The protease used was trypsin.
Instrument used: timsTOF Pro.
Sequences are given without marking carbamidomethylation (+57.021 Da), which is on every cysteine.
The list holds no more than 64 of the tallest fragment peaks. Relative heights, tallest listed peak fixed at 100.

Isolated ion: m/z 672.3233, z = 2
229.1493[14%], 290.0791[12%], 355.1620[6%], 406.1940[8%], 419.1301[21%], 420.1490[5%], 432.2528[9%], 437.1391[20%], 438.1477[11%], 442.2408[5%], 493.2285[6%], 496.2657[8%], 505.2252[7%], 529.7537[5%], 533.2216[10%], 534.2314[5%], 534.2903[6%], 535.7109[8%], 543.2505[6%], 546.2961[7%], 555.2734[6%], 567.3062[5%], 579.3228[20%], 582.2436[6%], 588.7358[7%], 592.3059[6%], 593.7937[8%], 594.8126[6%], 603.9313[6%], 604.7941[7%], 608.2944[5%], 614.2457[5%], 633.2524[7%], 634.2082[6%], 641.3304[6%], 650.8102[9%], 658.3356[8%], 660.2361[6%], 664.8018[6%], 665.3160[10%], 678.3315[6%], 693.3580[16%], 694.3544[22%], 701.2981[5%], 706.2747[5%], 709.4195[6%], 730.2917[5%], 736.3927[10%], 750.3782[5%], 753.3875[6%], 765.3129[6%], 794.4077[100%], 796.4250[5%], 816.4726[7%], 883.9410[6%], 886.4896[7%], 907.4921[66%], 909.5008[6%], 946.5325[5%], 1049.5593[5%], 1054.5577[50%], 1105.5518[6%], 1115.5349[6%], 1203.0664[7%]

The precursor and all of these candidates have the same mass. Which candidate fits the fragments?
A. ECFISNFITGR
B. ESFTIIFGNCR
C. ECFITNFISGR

Answer: C, ECFITNFISGR. Counting the matched b and y ions gives 4 for A, 0 for B and 8 for C.

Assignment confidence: good
Fragment ions: 432.2528 [y4], 579.3228 [y5 +F], 693.3580 [y6 +N], 794.4077 [y7 +T], 907.4921 [y8 +I], 1054.5577 [y9 +F], 290.0791 [b2 +EC], 437.1391 [b3 +F], 765.3129 [b6 +ITN], 419.1301 [b3-H2O]